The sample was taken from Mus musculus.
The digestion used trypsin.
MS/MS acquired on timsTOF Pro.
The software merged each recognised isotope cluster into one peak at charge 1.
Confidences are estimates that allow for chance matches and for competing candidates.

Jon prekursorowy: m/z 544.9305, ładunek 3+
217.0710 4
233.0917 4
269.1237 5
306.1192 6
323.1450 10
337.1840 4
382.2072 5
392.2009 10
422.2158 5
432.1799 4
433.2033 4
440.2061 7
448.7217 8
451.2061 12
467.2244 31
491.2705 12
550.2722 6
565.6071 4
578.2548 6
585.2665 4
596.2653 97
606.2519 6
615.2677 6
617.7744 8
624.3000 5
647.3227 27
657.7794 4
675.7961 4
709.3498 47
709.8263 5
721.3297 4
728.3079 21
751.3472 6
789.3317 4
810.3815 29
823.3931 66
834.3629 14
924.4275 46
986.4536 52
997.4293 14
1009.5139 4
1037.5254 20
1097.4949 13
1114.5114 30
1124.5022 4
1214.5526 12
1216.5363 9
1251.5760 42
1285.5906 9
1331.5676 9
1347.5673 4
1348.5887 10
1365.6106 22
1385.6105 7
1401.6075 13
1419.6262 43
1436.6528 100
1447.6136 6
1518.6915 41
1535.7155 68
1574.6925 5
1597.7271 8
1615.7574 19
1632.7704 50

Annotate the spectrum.
467.2244 = y3; 596.2653 = y4; 709.3498 = y5; 823.3931 = y6; 986.4536 = y7; 1114.5114 = y8; 1251.5760 = y9; 1365.6106 = y10; 1436.6528 = y11; 1535.7155 = y12; 382.2072 = b4; 647.3227 = b6; 810.3815 = b7; 924.4275 = b8; 578.2548 = y4-H2O; 1097.4949 = y8-NH3; 617.7744 = y9-NH3 2+; 1348.5887 = y10-NH3; 1419.6262 = y11-NH3; 709.8263 = y11-H2O 2+; 1518.6915 = y12-NH3; 1632.7704 = p; 323.1450 = int(ANH); 422.2158 = int(VANH); 451.2061 = int(ANHQ)

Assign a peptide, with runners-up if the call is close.
PVANHQYNIEYER - 0.99

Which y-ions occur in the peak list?
y3, y4, y5, y6, y7, y8, y9, y10, y11 and y12.

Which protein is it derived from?
General transcription factor IIF subunit 2 (Gtf2f2, Q8R0A0), residues 155 to 167.

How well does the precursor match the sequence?
The expected m/z is 544.9303, making the error +0.3 ppm.

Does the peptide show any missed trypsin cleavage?
None present.